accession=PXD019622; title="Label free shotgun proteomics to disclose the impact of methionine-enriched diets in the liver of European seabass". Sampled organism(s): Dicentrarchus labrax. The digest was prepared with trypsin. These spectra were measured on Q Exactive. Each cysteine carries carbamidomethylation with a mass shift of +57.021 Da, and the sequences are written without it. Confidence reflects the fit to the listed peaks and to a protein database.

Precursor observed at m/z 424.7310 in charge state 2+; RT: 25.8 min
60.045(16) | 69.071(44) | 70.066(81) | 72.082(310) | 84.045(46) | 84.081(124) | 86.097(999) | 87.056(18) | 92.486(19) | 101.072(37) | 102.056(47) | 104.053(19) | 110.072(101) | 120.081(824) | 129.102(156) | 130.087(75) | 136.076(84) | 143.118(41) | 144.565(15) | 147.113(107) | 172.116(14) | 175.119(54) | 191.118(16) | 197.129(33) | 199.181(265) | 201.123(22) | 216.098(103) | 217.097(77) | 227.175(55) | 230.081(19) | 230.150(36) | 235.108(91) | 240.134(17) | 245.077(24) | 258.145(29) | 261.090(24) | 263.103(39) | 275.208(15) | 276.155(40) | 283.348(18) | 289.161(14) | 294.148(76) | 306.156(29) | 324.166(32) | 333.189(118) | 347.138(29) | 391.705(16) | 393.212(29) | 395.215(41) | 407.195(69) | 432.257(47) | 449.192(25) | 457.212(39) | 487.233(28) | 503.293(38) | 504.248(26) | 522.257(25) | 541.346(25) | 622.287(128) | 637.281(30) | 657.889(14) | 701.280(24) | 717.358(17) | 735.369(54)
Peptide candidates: {"ILSQMEK": 0.98}
Modifications: none | Molecular formula: C36H65N9O12S | Mass error: +0.1 ppm | Matched intensity: 45% | Bond coverage: 5 of 6 | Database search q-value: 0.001 | Measured neutral mass: 847.447 Da | Stretches of unproven order: S3-Q4
Fragment annotation: immonium L/I (86.097) | a2 (199.181) | y1-H2O (129.102) | y5 (622.287) | immonium K-NH3 (84.081) | y1 (147.113) | y1-NH3 (130.087) | y3 (407.195) | b2 (227.175) | y6 (735.369) | immonium E (102.056) | immonium E-H2O (84.045) | y2 (276.155) | immonium Q (101.072) | y2-H2O (258.145) | SQM internal (347.138) | immonium M (104.053) | y6-H2O (717.358) | immonium S (60.045)